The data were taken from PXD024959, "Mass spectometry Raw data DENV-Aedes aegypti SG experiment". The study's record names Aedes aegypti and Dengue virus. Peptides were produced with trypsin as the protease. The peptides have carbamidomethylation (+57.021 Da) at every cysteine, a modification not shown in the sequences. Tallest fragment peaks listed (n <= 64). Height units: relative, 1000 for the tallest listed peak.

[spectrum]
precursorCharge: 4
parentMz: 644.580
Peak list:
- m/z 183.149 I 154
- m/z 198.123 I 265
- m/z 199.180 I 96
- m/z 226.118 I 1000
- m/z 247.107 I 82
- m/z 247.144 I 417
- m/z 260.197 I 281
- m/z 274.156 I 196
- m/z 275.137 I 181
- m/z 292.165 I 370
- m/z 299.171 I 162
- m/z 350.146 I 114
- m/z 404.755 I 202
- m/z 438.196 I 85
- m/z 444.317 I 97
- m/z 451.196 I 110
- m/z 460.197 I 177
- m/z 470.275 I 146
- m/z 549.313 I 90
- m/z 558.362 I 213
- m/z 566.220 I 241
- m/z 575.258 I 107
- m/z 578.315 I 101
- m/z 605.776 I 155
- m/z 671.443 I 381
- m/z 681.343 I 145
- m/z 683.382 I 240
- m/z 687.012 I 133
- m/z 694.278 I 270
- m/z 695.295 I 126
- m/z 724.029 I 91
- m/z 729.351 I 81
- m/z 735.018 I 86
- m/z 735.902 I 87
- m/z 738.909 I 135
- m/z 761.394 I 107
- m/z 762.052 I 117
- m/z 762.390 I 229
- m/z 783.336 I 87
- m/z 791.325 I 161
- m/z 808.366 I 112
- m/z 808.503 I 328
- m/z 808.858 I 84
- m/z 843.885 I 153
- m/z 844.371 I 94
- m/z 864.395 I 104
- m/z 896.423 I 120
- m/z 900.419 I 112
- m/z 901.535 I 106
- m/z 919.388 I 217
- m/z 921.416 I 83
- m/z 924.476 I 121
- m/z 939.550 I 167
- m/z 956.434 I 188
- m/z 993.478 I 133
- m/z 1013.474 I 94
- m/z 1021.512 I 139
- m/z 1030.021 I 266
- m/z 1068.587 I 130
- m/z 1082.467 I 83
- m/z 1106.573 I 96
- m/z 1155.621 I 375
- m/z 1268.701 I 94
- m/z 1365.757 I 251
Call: KYPQPDHTDQPLSEMHLNALIK
Conf.: very high, 99%
Chemical formula: C114H179N31O35S
Theoretical neutral mass: 2574.2901 Da
Intensity explained: 65%
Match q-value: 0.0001
Assignments:
ion	m/z
int(PQ-CO)	198.123
int(PQ)	226.118
y2	260.197
b2-H2O	274.156
b2-NH3	275.137
b2	292.165
int(LNA)	299.171
int(PDH)	350.146
y7++	404.755
int(PQPD)	438.196
y4	444.317
int(PDHT)	451.196
y8++	470.275
y5	558.362
int(PDHTD)	566.220
int(PQPDH)	575.258
y10++	578.315
b10++	605.776
y6	671.443
y12++	683.382
y18+++	687.012
int(PDHTDQ)	694.278
b6	729.351
b19+++	735.018
y20+++	762.052
y20+++ 13C	762.390
y7	808.503
y8	939.550
y18-NH3++	1021.512
y18++	1030.021
y9	1068.587
y10	1155.621
y11	1268.701
y12	1365.757